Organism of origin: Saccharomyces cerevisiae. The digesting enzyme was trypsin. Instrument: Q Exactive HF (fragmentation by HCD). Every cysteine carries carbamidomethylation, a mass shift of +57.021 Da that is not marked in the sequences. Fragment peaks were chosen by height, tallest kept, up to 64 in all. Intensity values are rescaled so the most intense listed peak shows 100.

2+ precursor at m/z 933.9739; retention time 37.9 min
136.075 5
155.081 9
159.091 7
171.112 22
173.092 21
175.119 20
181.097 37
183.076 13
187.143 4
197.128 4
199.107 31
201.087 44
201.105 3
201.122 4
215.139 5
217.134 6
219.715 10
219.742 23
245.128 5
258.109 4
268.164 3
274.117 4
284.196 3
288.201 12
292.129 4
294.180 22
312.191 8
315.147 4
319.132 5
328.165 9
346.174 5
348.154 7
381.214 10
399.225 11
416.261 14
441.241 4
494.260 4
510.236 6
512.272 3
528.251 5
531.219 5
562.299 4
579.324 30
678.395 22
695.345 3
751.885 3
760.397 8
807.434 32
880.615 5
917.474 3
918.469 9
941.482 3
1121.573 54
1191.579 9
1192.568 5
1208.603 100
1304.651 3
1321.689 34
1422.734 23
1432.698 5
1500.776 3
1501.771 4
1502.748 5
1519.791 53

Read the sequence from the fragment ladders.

Precursor: m/z 933.9739; charge: 2+; neutral mass: 1865.933 Da.

y series, C-terminal end first, starting from the mass of water plus a proton (19.018):
y1 175.119: +156.101 = R
y2 288.201: +113.082 = L/I
y3 416.261: +128.060 = Q
y4 579.324: +163.063 = Y
y5 678.395: +99.071 = V
y6 807.434: +129.039 = E
y8 1121.573: +314.139 = possibly Q + W (order not shown)
y9 1208.603: +87.030 = S
y10 1321.689: +113.086 = L/I
y11 1422.734: +101.045 = T
y12 1519.791: +97.057 = P
Beyond the last y ion, up to the whole peptide (MH+): 347.15 = residues not identified by this step

Starting from a proton (1.007), the b series reads from the N-terminus:
b2 201.087: +200.080 = possibly A + E (order not shown)
b3 348.154: +147.067 = F

Reading, N- to C-terminus: {200.080}FPTLS{314.139}EVYQLR (unresolved stretches are given as masses). Any L could be I.

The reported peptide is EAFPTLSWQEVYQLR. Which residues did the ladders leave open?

The gap of 200.080 is EA, calculated 200.080.
The gap of 314.139 is WQ, calculated 314.138.
Calculated mass 1865.931 Da; observed 1865.933 Da.

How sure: almost certain, 99%
Ion assignments:
| m/z | ion |
|---|---|
| 136.075 | imm Y |
| 159.091 | imm W |
| 171.112 | internal PT-28 |
| 173.092 | a2 |
| 175.119 | y1 |
| 181.097 | internal PT-18 |
| 183.076 | b2-18 |
| 187.143 | internal TL-28 |
| 197.128 | internal TL-18 |
| 199.107 | internal PT |
| 201.087 | b2 |
| 201.122 | internal LS |
| 215.139 | internal TL |
| 217.134 | internal FP-28 |
| 245.128 | internal FP |
| 258.109 | internal QE |
| 274.117 | internal SW |
| 288.201 | y2 |
| 292.129 | internal YQ |
| 294.180 | internal PTL-18 |
| 312.191 | internal PTL |
| 315.147 | internal WQ |
| 328.165 | internal FPT-18 |
| 346.174 | internal FPT |
| 348.154 | b3 |
| 399.225 | internal PTLS |
| 416.261 | y3 |
| 531.219 | internal SWQE |
| 562.299 | y4-17 |
| 579.324 | y4 |
| 678.395 | y5 |
| 751.885 | y12-17^2+ |
| 760.397 | y12^2+ |
| 807.434 | y6 |
| 917.474 | y7-18 |
| 918.469 | y7-17 |
| 1121.573 | y8 |
| 1191.579 | y9-17 |
| 1208.603 | y9 |
| 1304.651 | y10-17 |
| 1321.689 | y10 |
| 1422.734 | y11 |
| 1501.771 | y12-18 |
| 1502.748 | y12-17 |
| 1519.791 | y12 |